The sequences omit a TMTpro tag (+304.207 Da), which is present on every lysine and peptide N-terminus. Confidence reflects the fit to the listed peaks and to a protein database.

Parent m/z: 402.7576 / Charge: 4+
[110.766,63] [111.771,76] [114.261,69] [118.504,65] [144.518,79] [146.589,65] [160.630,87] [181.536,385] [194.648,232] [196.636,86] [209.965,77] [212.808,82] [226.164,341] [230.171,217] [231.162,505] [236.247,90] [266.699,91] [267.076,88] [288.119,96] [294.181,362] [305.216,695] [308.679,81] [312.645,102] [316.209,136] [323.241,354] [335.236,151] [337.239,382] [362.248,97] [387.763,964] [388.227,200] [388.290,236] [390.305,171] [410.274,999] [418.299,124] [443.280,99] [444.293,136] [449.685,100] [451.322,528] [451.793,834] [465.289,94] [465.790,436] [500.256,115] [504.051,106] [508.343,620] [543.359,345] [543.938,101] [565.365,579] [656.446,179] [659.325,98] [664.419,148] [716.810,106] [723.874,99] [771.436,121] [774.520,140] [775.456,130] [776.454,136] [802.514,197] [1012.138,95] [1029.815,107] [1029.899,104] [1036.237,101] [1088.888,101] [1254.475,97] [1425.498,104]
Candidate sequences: {"RVIEQLGGK": "99%"}
Modified residues: only the fixed ones
Molecular formula: C59[13C]14H128N16[15N]4O19
Matched intensity: 35%
Protein match: V-type proton ATPase subunit H (Atp6v1h, Q8BVE3)
Observed mass: 1607.001 Da
Order not shown by the fragments: V2-I3
Assigned peaks:
- y1++, 226.164
- b1++, 231.162
- whole tag, 305.216
- b3++, 337.239
- y1+, 451.322
- b5++, 465.790
- y2+, 508.343
- b2-NH3+, 543.359
- y3+, 565.365
- b3-NH3+, 656.446
- a4+, 774.520
- b4+, 802.514

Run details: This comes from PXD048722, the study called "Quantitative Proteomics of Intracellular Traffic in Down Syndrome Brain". Sample origin: Mus musculus. Experimental condition: strain: Ts65Dn x B6C3F1 offspring; material: cerebral cortex synaptic fraction; extract: Triton-insoluble synaptic fraction. Proteolysis: trypsin. For these measurements the instrument was Orbitrap Fusion.